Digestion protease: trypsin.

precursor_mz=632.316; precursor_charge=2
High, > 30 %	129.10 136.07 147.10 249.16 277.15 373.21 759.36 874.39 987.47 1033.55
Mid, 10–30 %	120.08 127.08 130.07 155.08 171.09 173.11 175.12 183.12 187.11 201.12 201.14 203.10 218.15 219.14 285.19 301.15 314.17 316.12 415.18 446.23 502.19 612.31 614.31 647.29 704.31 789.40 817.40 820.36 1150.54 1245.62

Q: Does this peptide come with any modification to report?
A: Nope.

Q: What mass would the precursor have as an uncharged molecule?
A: Take the m/z, subtract 1.00728, multiply what remains by 2, and you get 1262.617 Da.

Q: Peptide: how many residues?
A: 11 residues in total.

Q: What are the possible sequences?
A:
1. IYIDSNNAPEK (99%)

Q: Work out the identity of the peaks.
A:
373.21 → y3
759.36 → y7
874.39 → y8
987.47 → y9
1150.54 → y10
277.15 → b2
249.16 → a2
136.07 → imm. Y